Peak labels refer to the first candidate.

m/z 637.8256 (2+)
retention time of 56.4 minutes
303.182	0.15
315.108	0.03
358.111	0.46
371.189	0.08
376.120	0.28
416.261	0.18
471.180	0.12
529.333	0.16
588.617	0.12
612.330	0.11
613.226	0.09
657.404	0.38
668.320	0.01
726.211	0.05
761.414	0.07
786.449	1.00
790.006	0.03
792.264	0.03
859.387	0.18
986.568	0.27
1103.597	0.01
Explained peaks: 303.182 -> y2 +QR; 416.261 -> y3 +L; 657.404 -> y5 +QL; 786.449 -> y6 +E; 986.568 -> y8 +SI; 376.120 -> b3 +[+42.0106]-MDS; 859.387 -> b7; 358.111 -> b3-H2O
Peptide call: [+42.0106]-MDSIEQLLQR
How sure: firm
Lower-ranked matches: none in contention
PTMs: acetylation on the N-terminus
Elemental formula: C53H91N15O19S
Calculated mass: 1273.6336 Da
Precursor error: +2.4 ppm
Explained intensity: 76%
Backbone bonds with an ion: 6 of 9
Source protein: Uncharacterized protein (CHLRE_08g358751v5, A0A2K3DGB3)
Protein positions: 1-10
Measured neutral mass: 1273.637 Da

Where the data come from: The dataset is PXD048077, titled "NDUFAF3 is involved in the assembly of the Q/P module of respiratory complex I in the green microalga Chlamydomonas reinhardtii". organism=Chlamydomonas reinhardtii. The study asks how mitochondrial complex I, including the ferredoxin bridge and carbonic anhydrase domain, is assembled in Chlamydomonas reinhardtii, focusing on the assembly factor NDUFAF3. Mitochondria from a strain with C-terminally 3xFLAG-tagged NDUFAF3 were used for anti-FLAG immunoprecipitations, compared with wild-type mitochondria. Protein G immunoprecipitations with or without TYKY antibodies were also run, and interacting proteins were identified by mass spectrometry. Experimental condition: material: purified mitochondria; extract: immunoprecipitation eluate. The peptides result from digestion with trypsin. The experiment used Q Exactive as its mass spectrometer.